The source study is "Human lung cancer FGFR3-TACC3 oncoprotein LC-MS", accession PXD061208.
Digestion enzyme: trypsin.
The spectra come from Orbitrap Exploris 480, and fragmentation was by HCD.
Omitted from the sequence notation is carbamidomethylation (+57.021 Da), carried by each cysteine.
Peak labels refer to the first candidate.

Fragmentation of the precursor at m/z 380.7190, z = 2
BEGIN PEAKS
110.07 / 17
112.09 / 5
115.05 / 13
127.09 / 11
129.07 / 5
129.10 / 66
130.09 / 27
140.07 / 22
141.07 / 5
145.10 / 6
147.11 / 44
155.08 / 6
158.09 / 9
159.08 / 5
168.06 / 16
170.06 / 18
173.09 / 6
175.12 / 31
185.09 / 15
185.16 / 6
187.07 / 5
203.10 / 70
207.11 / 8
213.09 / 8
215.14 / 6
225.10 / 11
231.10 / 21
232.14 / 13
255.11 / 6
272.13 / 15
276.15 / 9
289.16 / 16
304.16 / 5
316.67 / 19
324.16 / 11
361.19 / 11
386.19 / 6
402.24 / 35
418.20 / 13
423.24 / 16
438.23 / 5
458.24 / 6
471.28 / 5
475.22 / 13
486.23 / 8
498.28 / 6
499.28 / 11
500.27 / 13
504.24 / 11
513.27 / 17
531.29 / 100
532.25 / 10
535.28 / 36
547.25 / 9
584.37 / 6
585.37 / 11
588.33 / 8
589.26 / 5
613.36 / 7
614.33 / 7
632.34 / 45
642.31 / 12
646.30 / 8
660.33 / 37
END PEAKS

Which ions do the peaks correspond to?
147.11 [y1+]; 438.23 [y4+]; 535.28 [y5+]; 632.34 [y6+]; 316.67 [y6++]; 614.33 [b6+]; 129.10 [y1-H2O+]; 130.09 [y1-NH3+]

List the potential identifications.
KPPSGFK - 95%